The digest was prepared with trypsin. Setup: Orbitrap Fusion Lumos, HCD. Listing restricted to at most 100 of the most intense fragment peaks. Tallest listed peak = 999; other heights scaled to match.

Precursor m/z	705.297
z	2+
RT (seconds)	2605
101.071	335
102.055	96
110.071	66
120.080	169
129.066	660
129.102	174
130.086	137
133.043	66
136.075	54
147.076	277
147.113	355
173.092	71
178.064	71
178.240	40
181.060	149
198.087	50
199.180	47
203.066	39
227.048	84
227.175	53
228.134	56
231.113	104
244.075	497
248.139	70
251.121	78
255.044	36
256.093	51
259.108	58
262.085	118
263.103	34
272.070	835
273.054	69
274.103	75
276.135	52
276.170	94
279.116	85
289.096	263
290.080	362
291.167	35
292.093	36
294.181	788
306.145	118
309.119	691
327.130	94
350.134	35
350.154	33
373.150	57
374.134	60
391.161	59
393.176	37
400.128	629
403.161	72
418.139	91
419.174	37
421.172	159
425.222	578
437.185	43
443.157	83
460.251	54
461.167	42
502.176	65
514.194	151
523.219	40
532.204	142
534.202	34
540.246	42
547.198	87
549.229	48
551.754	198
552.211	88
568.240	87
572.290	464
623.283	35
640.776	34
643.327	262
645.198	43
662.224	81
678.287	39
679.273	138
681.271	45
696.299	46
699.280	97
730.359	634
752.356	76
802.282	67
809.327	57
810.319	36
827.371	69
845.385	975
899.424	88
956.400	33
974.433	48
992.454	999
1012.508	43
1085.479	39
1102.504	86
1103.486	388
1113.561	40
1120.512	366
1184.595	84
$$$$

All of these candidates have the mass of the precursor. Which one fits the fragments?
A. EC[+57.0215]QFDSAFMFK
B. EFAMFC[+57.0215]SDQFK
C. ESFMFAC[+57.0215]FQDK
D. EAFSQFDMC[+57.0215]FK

The answer is A. b and y ions with a match: 12 for A, 3 for B, 2 for C and 4 for D.

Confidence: 0.99
Fragment assignments: {"imm. Q": 101.07, "a(1)": 102.06, "imm. F": 120.08, "y(1)-H2O": 129.10, "y(1)-NH3": 130.09, "imm. C(cam)": 133.04, "y(1)": 147.11, "int DS": 203.07, "int QF-CO": 248.14, "int FM-CO": 251.12, "int DSA-H2O": 256.09, "a(2)": 262.09, "int FD": 263.10, "b(2)-H2O": 272.07, "int DSA": 274.10, "int QF": 276.14, "y(2)-H2O": 276.17, "int FM": 279.12, "int C[+57.0215]Q": 289.10, "b(2)": 290.08, "y(2)": 294.18, "int SAF": 306.15, "int FDS": 350.13, "int AFM": 350.15, "int QFD": 391.16, "b(3)-H2O": 400.13, "b(3)": 418.14, "int FDSA": 421.17, "y(3)": 425.22, "int SAFM": 437.19, "b(4)-H2O": 547.20, "y(9)-H2O 2+": 551.75, "y(4)": 572.29, "y(10) 2+": 640.78, "y(5)": 643.33, "b(5)-H2O": 662.22, "y(6)": 730.36, "y(7)-H2O": 827.37, "y(7)": 845.39, "y(8)": 992.45, "y(9)-H2O": 1102.50, "y(9)-NH3": 1103.49, "y(9)": 1120.51}